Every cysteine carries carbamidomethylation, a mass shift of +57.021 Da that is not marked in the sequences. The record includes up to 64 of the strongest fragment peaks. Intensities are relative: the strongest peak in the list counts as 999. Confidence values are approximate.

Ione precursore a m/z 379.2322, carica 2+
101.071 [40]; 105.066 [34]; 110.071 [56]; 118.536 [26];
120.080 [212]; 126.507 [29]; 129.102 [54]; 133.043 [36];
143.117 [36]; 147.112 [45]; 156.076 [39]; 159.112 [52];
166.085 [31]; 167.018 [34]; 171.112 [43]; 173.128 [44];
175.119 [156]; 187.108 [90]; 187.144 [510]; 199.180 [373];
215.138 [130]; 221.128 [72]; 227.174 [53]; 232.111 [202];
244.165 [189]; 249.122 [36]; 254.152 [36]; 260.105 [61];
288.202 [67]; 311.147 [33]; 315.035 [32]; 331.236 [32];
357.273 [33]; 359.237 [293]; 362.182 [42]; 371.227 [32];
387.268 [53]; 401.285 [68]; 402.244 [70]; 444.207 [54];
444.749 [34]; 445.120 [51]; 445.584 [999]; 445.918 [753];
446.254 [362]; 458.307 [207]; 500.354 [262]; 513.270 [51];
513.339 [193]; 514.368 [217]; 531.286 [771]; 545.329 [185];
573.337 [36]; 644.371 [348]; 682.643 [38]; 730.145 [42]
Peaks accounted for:
175.119	y1
288.202	y2
359.237	y3
458.307	y4
644.371	y6
171.112	b2
143.117	a2
Putative IDs:
- LGEVAIR (toss-up)
- LGEVALR (toss-up)
Leucine and isoleucine cannot be told apart here.

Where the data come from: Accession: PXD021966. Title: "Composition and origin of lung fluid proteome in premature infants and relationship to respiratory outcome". Sample origin: Homo sapiens. Conditions of this sample: material: tracheal aspirate; clinical group: intubated premature infant with lung injury. For digestion, trypsin was used. Precursors were fragmented using HCD; instrument: Q Exactive.